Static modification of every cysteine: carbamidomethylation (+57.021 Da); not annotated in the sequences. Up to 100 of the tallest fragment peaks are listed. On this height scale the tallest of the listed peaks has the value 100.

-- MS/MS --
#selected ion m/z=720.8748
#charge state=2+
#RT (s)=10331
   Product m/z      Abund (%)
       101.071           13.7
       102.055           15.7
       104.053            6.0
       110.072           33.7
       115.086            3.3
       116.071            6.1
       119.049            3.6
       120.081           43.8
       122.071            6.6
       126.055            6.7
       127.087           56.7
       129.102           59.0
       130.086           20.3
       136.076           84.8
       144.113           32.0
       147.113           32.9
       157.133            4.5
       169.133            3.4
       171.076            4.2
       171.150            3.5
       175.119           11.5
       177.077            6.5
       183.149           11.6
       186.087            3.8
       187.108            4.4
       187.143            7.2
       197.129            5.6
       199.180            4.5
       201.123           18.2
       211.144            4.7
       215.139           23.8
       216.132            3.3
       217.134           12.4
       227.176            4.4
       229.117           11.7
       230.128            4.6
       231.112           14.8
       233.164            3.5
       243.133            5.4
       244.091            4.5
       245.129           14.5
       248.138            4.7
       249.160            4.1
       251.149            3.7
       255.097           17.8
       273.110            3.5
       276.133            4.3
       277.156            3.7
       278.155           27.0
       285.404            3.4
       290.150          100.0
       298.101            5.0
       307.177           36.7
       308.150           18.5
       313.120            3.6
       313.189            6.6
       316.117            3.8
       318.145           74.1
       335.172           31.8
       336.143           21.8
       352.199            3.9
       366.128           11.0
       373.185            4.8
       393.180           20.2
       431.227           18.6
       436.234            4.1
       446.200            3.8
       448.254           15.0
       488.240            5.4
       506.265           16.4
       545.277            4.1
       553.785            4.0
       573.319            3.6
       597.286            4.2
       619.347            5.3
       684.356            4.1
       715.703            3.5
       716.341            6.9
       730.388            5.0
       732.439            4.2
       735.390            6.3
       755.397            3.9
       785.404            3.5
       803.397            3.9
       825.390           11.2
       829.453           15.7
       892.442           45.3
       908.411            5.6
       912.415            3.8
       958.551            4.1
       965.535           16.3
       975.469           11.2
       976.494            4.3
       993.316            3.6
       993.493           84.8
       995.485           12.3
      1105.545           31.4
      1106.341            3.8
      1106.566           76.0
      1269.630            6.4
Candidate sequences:
1. (carb)-KYITGTDILDMK - 0.60
2. K(carb)YITGTDILDMK - 0.40
Organism: Homo sapiens
Neutral mass: 1439.735 Da
Fragment annotation (best match):
104.053 → immonium M
129.102 → y1-H2O
130.086 → y1-NH3
136.076 → immonium Y
144.113 → a1
147.113 → y1
187.143 → int(IT-CO)
197.129 → int(IT-H2O)
199.180 → int(IL-CO)
201.123 → int(DI-CO)
215.139 → int(IT)
227.176 → int(IL)
229.117 → int(DI)
249.160 → int(YI-CO)
277.156 → int(YI)
278.155 → y2
307.177 → a2
318.145 → b2-NH3
335.172 → b2
393.180 → y3
431.227 → b3-NH3
448.254 → b3
488.240 → y9-H2O(2+)
506.265 → y4
545.277 → y10-NH3(2+)
553.785 → y10(2+)
619.347 → y5
892.442 → y8
975.469 → y9-H2O
993.493 → y9
1106.566 → y10
1269.630 → y11

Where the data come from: Sampled organism(s): Homo sapiens. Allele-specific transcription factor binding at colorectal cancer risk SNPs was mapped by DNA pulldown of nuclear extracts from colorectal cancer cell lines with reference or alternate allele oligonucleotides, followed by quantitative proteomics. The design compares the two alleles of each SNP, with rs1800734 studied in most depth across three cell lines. Sample conditions: strain: LoVo. Peptides were produced with trypsin as the protease. MS2 fragmentation method: HCD.